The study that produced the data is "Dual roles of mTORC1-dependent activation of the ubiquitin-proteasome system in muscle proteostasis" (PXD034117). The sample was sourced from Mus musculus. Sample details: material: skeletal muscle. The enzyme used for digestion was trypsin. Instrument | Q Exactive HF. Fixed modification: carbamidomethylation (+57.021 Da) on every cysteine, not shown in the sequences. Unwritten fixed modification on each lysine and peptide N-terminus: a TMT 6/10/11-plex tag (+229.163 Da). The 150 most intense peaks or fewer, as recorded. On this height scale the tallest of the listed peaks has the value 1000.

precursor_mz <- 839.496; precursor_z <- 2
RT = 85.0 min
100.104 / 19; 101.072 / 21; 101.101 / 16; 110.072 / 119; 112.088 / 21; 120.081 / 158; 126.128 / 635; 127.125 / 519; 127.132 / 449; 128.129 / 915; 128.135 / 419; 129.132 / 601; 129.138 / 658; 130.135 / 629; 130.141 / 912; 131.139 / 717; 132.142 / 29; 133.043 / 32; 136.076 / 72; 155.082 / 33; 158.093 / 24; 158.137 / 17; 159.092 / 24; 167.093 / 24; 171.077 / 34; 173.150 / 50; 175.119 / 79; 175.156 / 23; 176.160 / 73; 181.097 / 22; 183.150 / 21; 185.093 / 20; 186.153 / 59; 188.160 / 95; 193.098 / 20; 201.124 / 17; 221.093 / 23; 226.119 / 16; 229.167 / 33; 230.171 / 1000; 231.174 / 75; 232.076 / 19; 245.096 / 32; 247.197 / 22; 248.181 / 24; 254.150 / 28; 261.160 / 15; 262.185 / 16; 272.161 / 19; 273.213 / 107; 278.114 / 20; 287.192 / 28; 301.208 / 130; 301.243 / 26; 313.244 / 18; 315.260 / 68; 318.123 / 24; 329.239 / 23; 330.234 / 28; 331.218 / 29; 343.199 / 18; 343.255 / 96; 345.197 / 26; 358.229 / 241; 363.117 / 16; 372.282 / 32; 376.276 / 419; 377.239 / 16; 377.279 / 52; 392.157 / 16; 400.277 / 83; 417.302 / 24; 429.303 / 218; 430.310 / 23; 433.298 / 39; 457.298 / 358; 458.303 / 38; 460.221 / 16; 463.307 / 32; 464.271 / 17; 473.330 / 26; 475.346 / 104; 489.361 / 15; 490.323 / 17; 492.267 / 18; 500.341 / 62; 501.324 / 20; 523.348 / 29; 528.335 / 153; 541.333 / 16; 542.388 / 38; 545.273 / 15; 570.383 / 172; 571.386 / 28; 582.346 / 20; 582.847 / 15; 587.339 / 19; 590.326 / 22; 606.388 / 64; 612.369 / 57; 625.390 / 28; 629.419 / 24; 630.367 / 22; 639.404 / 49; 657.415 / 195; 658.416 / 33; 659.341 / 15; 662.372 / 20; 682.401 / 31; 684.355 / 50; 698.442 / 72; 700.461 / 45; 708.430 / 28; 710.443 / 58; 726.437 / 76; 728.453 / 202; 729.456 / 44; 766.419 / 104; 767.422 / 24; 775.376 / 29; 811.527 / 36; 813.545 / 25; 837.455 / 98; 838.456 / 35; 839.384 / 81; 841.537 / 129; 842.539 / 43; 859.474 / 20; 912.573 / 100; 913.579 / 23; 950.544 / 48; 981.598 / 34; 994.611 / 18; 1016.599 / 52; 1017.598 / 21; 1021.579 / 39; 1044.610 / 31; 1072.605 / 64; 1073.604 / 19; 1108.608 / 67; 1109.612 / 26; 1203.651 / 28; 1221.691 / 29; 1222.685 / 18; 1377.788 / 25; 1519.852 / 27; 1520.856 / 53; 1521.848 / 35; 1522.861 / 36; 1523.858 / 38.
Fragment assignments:
  126.128 reporter
  127.125 reporter
  127.132 reporter
  128.129 reporter
  128.135 reporter
  129.132 reporter
  129.138 reporter
  130.135 reporter
  130.141 reporter
  131.139 reporter
  132.142 reporter+i
  133.043 imm. C(cam)
  201.124 int(IS)
  230.171 intact tag
  231.174 intact tag+i
  232.076 int(AC)
  254.150 int(ISA-18)
  272.161 int(ISA)
  273.213 a1
  301.208 b1
  330.234 a2
  343.199 int(SALA)
  358.229 b2
  363.117 int(ACM)
  376.276 y1
  377.279 y1+i
  429.303 a3
  430.310 a3+i
  457.298 b3
  458.303 b3+i
  475.346 y2
  542.388 a4
  570.383 b4
  571.386 b4+i
  606.388 y3
  629.419 a5
  639.404 b5-18
  657.415 b5
  658.416 b5+i
  700.461 a6
  710.443 b6-18
  728.453 b6
  729.456 b6+i
  766.419 y4
  767.422 y4+i
  813.545 a7
  837.455 y5
  838.456 y5+i
  841.537 b7
  842.539 b7+i
  912.573 b8
  913.579 b8+i
  950.544 y6
  1021.579 y7
  1044.610 a9
  1072.605 b9
  1073.604 b9+i
  1108.608 y8
  1109.612 y8+i
  1203.651 b10
  1221.691 y9
  1222.685 y9+i
  1377.788 y11
Candidate: AGVISALACMVK
P(correct): 0.99
Modified residues: only the fixed ones
Formula: C68[13C]8H134N16[15N]2O19S2
Calculated monoisotopic mass: 1676.9723 Da
Source protein: Protein unc-45 homolog B (Unc45b, Q8CGY6)
Protein positions: 628-639
Species: Mus musculus
Measured neutral mass: 1676.977 Da